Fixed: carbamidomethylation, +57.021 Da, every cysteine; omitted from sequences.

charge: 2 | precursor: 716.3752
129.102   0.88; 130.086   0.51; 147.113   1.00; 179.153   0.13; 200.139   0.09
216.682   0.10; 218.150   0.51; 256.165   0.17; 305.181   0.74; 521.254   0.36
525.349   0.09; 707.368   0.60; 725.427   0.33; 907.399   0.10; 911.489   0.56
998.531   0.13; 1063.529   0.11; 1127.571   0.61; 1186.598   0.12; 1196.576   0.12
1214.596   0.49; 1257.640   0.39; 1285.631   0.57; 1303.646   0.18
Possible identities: {"AAIIRAEGESESAK": 0.99}
Modified residues: none; Molecular formula: C59H102N18O23; Calculated monoisotopic mass: 1430.7365 Da; Precursor mass error: -0.5 ppm; Explained intensity: 94%; Neutral mass: 1430.736 Da; Order not shown by the fragments: A1-I3, I4-R5, A6-E7, G8-E9
Peaks accounted for:
- 129.102: y1-H2O+
- 130.086: y1-NH3+
- 147.113: y1+
- 200.139: y2-H2O+
- 218.150: y2+
- 256.165: b3+
- 305.181: y3+
- 521.254: y5+
- 525.349: b5+
- 707.368: p-H2O++
- 725.427: b7+
- 907.399: y9+
- 911.489: b9+
- 998.531: b10+
- 1127.571: b11+
- 1186.598: a12+
- 1196.576: b12-H2O+
- 1214.596: b12+
- 1257.640: a13+
- 1285.631: b13+

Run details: The digesting enzyme was trypsin. Instrument | Q Exactive HF.